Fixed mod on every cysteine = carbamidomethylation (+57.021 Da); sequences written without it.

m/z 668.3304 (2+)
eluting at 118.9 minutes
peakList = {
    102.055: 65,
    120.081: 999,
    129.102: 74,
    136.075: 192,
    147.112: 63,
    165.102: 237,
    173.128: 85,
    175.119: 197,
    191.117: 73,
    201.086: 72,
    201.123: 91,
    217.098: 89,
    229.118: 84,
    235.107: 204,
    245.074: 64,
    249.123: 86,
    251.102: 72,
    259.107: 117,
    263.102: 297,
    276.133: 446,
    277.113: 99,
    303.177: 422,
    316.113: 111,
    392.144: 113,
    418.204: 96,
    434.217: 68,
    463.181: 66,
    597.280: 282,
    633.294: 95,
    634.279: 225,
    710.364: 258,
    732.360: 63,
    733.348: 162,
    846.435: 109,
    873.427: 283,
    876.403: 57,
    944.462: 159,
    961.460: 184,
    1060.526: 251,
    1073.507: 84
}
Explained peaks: immonium E 102.055, immonium F 120.081, y1 175.119, DL-CO internal 201.123, DL internal 229.118, EN(+0.98) internal 245.074, b2-NH3 259.107, b2 276.133, y3 303.177, EN(+0.98)A internal 316.113, y4 418.204, y6 634.279, y7 733.348, y8 846.435, y9 961.460, y10 1060.526
Best hit: FQVDLVSEN(+0.98)AGR (prob. 99%)
Modifications: deamidation on N9
Elemental formula: C57H90N16O21
Monoisotopic mass: 1334.6466 Da
Explained intensity: 53%
Backbone bonds with an ion: 8 of 11
Source protein: Solute carrier family 12 member 2 (SLC12A2, P55011)
Organism: Homo sapiens
Neutral mass: 1334.646 Da
Probably co-isolated: FDEAYIYMQR, 2+, precursor 668.30. Ions: b2 263.102, b3 392.144, y3 434.217, b4 463.181, y4 597.280, y5 710.364, y6 873.427, y7 944.462, y8 1073.507

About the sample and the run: The sample originates from Homo sapiens. Sample conditions: material: colorectal tissue, microdissected cells (FFPE); clinical group: adenoma. The digestion used trypsin. Ions fragmented via HCD.